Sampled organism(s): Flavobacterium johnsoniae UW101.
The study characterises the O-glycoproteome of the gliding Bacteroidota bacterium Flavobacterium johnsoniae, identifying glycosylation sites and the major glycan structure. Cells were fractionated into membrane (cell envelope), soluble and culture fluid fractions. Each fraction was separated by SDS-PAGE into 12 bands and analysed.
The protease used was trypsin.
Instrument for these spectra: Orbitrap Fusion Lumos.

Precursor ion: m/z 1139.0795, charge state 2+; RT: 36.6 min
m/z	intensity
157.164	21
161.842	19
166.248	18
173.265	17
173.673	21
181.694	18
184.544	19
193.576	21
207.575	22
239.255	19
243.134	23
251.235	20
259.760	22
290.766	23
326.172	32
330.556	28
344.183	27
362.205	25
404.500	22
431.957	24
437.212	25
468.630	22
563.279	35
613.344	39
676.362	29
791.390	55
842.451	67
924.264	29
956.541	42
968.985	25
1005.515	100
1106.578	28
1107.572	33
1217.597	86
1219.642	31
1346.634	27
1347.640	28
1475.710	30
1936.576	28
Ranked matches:
1. LETLNASSNQLTTIDLSNNTK (90%)
Molecular formula: C94H161N27O38
Theoretical neutral mass: 2276.1496 Da
Error: -2.3 ppm
Share of listed intensity explained: 35%
Bonds covered: 9 of 20
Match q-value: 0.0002
Measured neutral mass: 2276.144 Da
Order not fixed by the main ion series: L1-E2, L4-Q10, T13-I14, S17-N18, N19-K21
Explained peaks: 243.134 b(2) | 326.172 b(3)-H2O | 344.183 b(3) | 362.205 y(3) | 563.279 y(5) | 676.362 y(6) | 791.390 y(7) | 1005.515 y(9) | 1106.578 y(10) | 1107.572 y(10) iso1 | 1219.642 y(11)